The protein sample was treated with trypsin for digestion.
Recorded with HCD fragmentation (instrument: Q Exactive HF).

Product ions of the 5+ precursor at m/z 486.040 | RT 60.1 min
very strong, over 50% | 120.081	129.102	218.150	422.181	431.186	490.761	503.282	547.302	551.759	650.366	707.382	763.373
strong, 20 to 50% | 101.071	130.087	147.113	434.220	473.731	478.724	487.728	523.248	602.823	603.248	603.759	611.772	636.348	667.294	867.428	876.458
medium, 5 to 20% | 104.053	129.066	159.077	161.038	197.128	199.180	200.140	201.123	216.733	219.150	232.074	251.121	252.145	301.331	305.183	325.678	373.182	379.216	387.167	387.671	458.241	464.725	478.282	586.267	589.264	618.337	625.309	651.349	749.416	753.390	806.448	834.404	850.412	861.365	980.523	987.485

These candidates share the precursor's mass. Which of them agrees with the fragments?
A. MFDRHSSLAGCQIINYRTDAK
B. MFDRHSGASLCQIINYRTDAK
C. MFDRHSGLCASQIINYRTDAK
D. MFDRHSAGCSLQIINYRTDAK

It is A, MFDRHSSLAGCQIINYRTDAK.

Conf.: 0.99
Interpreted peaks: {"imm(Q)": 101.071, "imm(M)": 104.053, "imm(F)": 120.081, "internal AG": 129.066, "y1-H2O": 129.102, "y1-NH3": 130.087, "y1": 147.113, "internal GC": 161.038, "y2-H2O": 200.140, "y2-NH3": 201.123, "y2": 218.150, "internal CQ": 232.074, "a2": 251.121, "internal RTD": 373.182, "b6 2+": 387.671, "b7-H2O 2+": 422.181, "b7 2+": 431.186, "y4": 434.220, "internal CQII": 458.241, "b8-H2O 2+": 478.724, "b8 2+": 487.728, "y8 2+": 490.761, "b9 2+": 523.248, "y9 2+": 547.302, "b10 2+": 551.759, "y10-NH3 2+": 602.823, "b12 2+": 667.294, "y6": 753.390, "y7-NH3": 850.412, "b7": 861.365, "y7": 867.428, "y8": 980.523}